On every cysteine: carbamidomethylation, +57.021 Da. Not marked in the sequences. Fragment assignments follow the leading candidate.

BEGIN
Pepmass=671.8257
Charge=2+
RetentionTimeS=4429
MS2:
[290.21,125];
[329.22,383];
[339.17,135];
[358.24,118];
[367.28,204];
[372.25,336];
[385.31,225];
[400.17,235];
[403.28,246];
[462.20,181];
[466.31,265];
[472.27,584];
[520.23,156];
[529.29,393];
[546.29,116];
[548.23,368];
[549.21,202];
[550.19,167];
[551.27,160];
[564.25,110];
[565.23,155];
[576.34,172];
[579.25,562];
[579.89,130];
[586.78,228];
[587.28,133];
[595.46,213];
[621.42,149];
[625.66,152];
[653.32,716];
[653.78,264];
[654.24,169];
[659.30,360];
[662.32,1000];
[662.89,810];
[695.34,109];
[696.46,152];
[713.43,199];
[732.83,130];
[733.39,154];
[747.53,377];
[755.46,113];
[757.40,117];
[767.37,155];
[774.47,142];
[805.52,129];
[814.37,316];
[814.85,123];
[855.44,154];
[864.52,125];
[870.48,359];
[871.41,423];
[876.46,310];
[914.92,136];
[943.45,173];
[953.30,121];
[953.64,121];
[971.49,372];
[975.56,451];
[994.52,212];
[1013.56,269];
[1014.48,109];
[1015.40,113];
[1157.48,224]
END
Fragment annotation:
372.25 y4
529.29 b5
576.34 y6
586.78 y11(2+)
662.89 p-H2O(2+)
713.43 y7
767.37 b7
814.37 y8
971.49 b9
Putative peptide: GLDGWTHGFPAGK, 90%
PTMs: none; Molecular formula: C62H87N17O17; Theoretical neutral mass: 1341.6466 Da; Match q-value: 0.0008; Protein: Calreticulin (AB1Y20_008697, A0AB34IS83); Protein positions: 28-40

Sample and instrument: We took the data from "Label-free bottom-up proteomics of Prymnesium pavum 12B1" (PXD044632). Material from Prymnesium parvum was analysed. The sample: strain: 12B1; material: lyophilized cell pellet; extract: tryptic peptides (urea/SDS lysate). The proteins underwent trypsin digestion. Note that the data were acquired on Orbitrap Fusion with CID fragmentation. Fragment masses are of low resolution, good to about 0.5 m/z.